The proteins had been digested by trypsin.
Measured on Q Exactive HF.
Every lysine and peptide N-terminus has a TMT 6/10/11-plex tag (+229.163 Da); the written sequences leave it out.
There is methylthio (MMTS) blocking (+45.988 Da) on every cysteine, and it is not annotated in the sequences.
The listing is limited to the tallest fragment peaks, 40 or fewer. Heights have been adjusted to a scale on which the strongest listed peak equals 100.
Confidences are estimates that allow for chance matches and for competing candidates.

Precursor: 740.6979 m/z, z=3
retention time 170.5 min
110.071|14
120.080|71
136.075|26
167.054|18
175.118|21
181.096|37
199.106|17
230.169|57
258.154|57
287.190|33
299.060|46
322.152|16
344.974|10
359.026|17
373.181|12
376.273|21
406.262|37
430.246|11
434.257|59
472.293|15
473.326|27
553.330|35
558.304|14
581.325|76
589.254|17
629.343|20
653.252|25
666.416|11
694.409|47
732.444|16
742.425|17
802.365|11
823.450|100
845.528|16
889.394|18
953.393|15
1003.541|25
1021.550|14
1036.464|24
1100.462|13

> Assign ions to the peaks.
ion	m/z
imm(F)	120.080
y1	175.118
internal PT-H2O	181.096
internal PT	199.106
whole tag	230.169
y2-CH4SO	258.154
b1	287.190
y2	322.152
y3-CH4SO	373.181
a2	406.262
b2	434.257
a3	553.330
b3	581.325
y5-CH4SO	589.254
y5	653.252
a4	666.416
b4	694.409
y7-CH4SO	802.365
b5	823.450
y8-CH4SO	889.394
y8	953.393
b7-H2O	1003.541
b7	1021.550
y9-CH4SO	1036.464
y9	1100.462

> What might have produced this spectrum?
1. GFFIEPTVFSNVTDDM(ox)R (99%)

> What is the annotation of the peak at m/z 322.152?
Peak m/z 322.152 -> y2: the last 2 residues (MR), charge 1+.

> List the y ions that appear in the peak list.
y1, y2, y5, y8 and y9.